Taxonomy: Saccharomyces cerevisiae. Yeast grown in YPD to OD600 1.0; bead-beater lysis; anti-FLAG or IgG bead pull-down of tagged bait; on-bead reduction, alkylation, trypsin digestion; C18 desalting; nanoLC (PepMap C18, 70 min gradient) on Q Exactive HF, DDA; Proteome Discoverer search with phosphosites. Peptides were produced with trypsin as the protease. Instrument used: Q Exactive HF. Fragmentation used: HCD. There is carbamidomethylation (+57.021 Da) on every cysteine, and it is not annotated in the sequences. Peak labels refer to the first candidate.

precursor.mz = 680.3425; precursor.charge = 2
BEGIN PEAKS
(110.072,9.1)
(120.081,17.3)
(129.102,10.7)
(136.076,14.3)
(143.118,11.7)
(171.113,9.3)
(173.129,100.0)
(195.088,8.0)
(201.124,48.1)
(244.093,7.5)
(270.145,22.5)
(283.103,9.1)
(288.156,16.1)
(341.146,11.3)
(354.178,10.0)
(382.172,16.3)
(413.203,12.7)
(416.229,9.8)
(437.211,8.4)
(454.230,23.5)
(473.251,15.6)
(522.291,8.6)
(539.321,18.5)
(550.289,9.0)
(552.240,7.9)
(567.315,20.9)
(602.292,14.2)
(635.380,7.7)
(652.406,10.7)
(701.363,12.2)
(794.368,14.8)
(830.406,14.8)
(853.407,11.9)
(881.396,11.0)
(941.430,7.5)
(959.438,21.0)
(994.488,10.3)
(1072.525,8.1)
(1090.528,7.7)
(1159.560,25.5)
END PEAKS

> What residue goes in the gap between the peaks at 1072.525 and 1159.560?
The match is serine (S): gap 87.035, residue mass 87.032.

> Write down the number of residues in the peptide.
Residues: 12.

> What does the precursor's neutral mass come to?
Result 1358.670 Da; calc: (m/z − 1.00728) × 2.

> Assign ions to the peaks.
{"immonium H": 110.072, "immonium F": 120.081, "a2": 173.129, "int GH": 195.088, "b2": 201.124, "b3-H2O": 270.145, "b3": 288.156, "y3": 416.229, "int EGHL": 437.211, "y4": 473.251, "y5": 602.292, "y6": 701.363, "y7": 830.406, "y8-H2O": 941.430, "y8": 959.438, "y9": 1072.525, "y10": 1159.560}

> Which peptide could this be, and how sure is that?
SLSLEEVEGHLF (99%)

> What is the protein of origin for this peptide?
Fatty acid synthase subunit beta (FAS1, P07149), residues 1930 to 1941.